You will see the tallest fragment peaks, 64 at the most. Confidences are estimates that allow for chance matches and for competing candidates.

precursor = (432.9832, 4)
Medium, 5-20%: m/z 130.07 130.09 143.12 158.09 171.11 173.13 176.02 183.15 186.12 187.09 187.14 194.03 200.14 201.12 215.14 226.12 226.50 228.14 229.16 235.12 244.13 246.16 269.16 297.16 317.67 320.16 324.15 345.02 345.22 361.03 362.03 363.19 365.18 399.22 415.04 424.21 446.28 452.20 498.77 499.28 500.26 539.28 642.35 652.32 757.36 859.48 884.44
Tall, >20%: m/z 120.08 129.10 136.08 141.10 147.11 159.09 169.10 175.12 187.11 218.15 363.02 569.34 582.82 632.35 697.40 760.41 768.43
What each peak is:
y1 +R	175.12
y2 +A	246.16
y3 +V	345.22
y4 +T	446.28
y5 +W	632.35
y6 +Q	760.41
y7 +V	859.48
y8^2 +H	498.77
y10^2 +PA	582.82
y14^3	539.28
b2 +IG	171.11
y1-NH3	158.09
y11-H2O^2	642.35
a2	143.12
int GAWH	452.20
immonium W	159.09
Top hit: IGAWHPAHVQWTVAR (confidence 0.99)
Mods: none | Molecular formula: C81H117N25O18 | Error: +1.6 ppm | Matched intensity: 25% | Backbone bonds with an ion: 11 of 14 | Measured neutral mass: 1727.904 Da | Peptide ends: one end was not made by the enzyme | Stretches of unproven order: A3-H5, P6-A7

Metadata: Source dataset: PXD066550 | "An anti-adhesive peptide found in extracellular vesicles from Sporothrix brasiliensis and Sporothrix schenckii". The sample derives from Sporothrix sp. EVs lyophilized, bead-lysed in 8 M urea, reduced (DTT), alkylated (iodoacetamide), trypsin-digested, stage-tip desalted; nanoLC C18 90-min gradient on Orbitrap Exploris 480, DDA with HCD. The peptides result from digestion with trypsin. Spectra were recorded on Orbitrap Exploris 480 using HCD fragmentation.